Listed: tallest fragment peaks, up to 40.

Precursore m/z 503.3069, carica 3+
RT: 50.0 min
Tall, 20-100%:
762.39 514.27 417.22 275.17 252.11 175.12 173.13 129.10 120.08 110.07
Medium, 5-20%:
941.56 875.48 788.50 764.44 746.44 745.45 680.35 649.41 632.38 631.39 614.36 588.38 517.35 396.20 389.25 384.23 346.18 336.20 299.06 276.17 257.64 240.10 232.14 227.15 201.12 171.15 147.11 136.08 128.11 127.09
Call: INRPPVSIAK[+43.0058]LTR
Assignment confidence: 0.50
Alternatives: anything else (confidence 0.50)
Precursor neutral mass: 1506.899 Da
Interpreted peaks: 175.12 [y1] | 631.39 [y5] | 746.44 [b7-H2O] | 389.25 [y3] | 614.36 [y5-NH3] | 764.44 [b7] | 276.17 [y2] | 384.23 [b3] | 632.38 [y11-NH3++] | 232.14 [b4-H2O++]

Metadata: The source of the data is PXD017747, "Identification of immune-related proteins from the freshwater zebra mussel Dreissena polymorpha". In terms of species, the sample is from Dreissena polymorpha. Proteins were cut into peptides with trypsin. The instrument was Q Exactive HF.